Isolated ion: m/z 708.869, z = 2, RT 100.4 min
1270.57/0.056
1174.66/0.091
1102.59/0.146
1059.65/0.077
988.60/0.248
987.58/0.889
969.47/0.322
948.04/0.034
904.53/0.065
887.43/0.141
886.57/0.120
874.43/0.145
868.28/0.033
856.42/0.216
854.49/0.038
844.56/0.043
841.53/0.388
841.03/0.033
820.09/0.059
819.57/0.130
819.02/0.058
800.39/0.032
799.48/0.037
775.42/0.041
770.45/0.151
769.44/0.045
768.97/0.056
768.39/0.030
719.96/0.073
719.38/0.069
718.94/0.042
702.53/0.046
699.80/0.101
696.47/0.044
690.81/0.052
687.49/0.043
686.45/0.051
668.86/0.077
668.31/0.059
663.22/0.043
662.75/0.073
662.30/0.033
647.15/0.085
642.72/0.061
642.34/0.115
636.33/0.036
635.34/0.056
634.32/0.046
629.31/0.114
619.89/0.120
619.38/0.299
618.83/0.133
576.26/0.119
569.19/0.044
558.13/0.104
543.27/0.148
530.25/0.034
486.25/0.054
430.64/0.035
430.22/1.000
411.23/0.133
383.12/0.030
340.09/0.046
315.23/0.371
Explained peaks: y3 315.23, y4 430.22, y5 543.27, y6 642.34, y7 770.45, y8 841.53, y9 988.60, y10 1059.65, y11 1174.66, b5 576.26, b7 775.42, b8 874.43, b9 987.58, b10 1102.59, b12 1270.57, b3-18 340.09, b4-18 411.23, b5-18 558.13, b6-18 629.31, b8-18 856.42, b9-18 969.47, p-18^2+ 699.80
Proposed peptides:
1) ELDAFAQVLDPAK (99%)
Formula: C64H101N15O21; Calculated monoisotopic mass: 1415.7296 Da; Cleavages seen: 10 of 12; Species: Prymnesium parvum; Order not fixed by the main ion series: E1-L2, P11-A12

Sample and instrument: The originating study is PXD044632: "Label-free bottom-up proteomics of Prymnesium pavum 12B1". The sample was prepared from Prymnesium parvum. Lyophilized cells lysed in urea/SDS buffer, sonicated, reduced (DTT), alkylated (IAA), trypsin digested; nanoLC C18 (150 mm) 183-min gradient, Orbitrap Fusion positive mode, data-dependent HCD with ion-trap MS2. Sample conditions: strain: 12B1; material: lyophilized cell pellet; extract: tryptic peptides (urea/SDS lysate). Protein cleavage by trypsin. Peptides were fragmented with CID and the spectra were recorded on Orbitrap Fusion. Fragments were measured at unit resolution, so match them within 0.5 m/z.